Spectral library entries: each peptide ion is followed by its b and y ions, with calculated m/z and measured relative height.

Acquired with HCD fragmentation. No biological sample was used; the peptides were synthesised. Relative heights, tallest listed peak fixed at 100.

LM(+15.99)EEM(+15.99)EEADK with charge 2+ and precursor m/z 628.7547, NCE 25
-----
147.113, 7 [y1]
261.127, 43 [b2]
262.140, 10 [y2]
333.177, 11 [y3]
390.169, 10 [b3]
462.219, 7 [y4]
498.695, 1 [y8^2]
519.212, 6 [b4]
572.213, 48 [y9^2]
591.262, 6 [y5]
666.247, 3 [b5]
738.297, 13 [y6]
795.290, 2 [b6]
867.340, 15 [y7]
924.333, 4 [b7]
995.370, 3 [b8]
996.383, 100 [y8]
1110.397, 4 [b9]
1143.418, 12 [y9]
-----

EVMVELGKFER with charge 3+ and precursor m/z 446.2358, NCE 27
-----
175.119, 5 [y1]
229.118, 15 [b2]
290.166, 1 [y4^2]
304.162, 3 [y2]
318.677, 8 [y5^2]
360.159, 11 [b3]
375.219, 29 [y6^2]
439.740, 61 [y7^2]
451.230, 15 [y3]
489.274, 100 [y8^2]
554.795, 92 [y9^2]
579.325, 4 [y4]
604.329, 3 [y10^2]
636.346, 33 [y5]
749.430, 22 [y6]
878.473, 22 [y7]
977.541, 4 [y8]
-----

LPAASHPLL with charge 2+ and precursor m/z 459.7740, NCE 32
-----
132.102, 3 [y1]
211.144, 38 [b2]
245.186, 8 [y2]
282.181, 3 [b3]
289.158, 2 [b6^2]
337.685, 38 [b7^2]
342.239, 45 [y3]
353.218, 2 [b4]
394.227, 5 [b8^2]
403.232, 100 [y8^2]
479.298, 6 [y4]
566.330, 5 [y5]
577.309, 16 [b6]
637.367, 19 [y6]
674.362, 4 [b7]
708.404, 40 [y7]
787.446, 1 [b8]
805.457, 16 [y8]
-----

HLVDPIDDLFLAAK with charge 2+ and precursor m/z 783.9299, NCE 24
-----
147.113, 4 [y1]
218.150, 8 [y2]
251.150, 100 [b2]
289.187, 8 [y3]
350.219, 28 [b3]
402.271, 5 [y4]
465.246, 57 [b4]
509.764, 4 [b9^2]
549.340, 3 [y5]
551.811, 2 [y10^2]
583.298, 8 [b10^2]
609.324, 2 [y11^2]
639.840, 6 [b11^2]
662.424, 6 [y6]
675.359, 5 [b12^2]
715.401, 4 [y13^2]
777.451, 7 [y7]
790.409, 5 [b7]
892.477, 2 [y8]
905.436, 5 [b8]
1005.562, 1 [y9]
1018.520, 4 [b9]
1102.614, 44 [y10]
1165.589, 6 [b10]
1217.641, 28 [y11]
1278.673, 4 [b11]
1316.710, 56 [y12]
1349.710, 5 [b12]
1420.747, 4 [b13]
1429.794, 8 [y13]
-----

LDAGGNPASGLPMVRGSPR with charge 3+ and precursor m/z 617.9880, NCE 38
-----
175.119, 7 [y1]
229.118, 23 [b2]
272.172, 3 [y2]
300.155, 2 [b3]
416.225, 6 [y4]
450.248, 12 [y8^2]
506.790, 2 [y9^2]
528.241, 1 [b6]
535.300, 11 [y10^2]
578.816, 23 [y11^2]
614.335, 22 [y12^2]
662.861, 100 [y13^2]
719.883, 8 [y14^2]
748.394, 8 [y15^2]
776.904, 18 [y16^2]
812.423, 20 [y17^2]
869.936, 10 [y18^2]
899.488, 6 [y8]
1156.625, 2 [y11]
-----

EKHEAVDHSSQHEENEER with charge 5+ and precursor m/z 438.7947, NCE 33
-----
175.119, 68 [y1]
198.106, 8 [b3^2]
304.162, 100 [y2]
395.204, 12 [b3]
405.193, 5 [b7^2]
433.204, 45 [y3]
461.196, 12 [y11^3]
471.699, 36 [y7^2]
473.723, 6 [b8^2]
499.538, 11 [y12^3]
524.246, 6 [b4]
532.561, 5 [y13^3]
535.729, 4 [y8^2]
547.247, 83 [y4]
556.240, 10 [y14^3]
560.755, 10 [b10^2]
579.245, 16 [y9^2]
622.761, 30 [y10^2]
676.290, 66 [y5]
693.313, 7 [b12^2]
748.803, 9 [y12^2]
805.332, 56 [y6]
942.391, 22 [y7]
-----

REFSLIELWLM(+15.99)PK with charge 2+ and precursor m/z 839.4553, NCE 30
-----
147.113, 11 [y1]
244.166, 100 [y2]
391.201, 17 [y3]
438.235, 6 [b7^2]
494.777, 9 [b8^2]
504.285, 6 [y4]
587.816, 14 [b9^2]
644.358, 3 [b10^2]
690.364, 6 [y5]
746.420, 9 [b6]
803.448, 6 [y6]
875.462, 23 [b7]
988.546, 40 [b8]
1158.659, 3 [y9]
1174.625, 23 [b9]
1287.710, 26 [b10]
1434.745, 34 [b11]
-----

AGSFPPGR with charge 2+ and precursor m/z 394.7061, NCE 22
-----
129.066, 3 [b2]
175.119, 1 [y1]
213.627, 20 [y4^2]
216.098, 9 [b3]
287.161, 7 [y5^2]
329.193, 9 [y3]
330.677, 2 [y6^2]
363.166, 5 [b4]
426.246, 100 [y4]
573.314, 12 [y5]
660.346, 5 [y6]
717.368, 3 [y7]
-----

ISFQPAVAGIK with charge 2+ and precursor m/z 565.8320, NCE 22
-----
147.113, 2 [y1]
201.123, 18 [b2]
317.218, 2 [y3]
328.211, 2 [y7^2]
348.192, 4 [b3]
388.255, 5 [y4]
392.240, 3 [y8^2]
465.774, 38 [y9^2]
476.250, 27 [b4]
509.290, 7 [y10^2]
558.361, 2 [y6]
655.414, 100 [y7]
743.409, 2 [b7]
783.472, 14 [y8]
930.541, 16 [y9]
1017.573, 13 [y10]
-----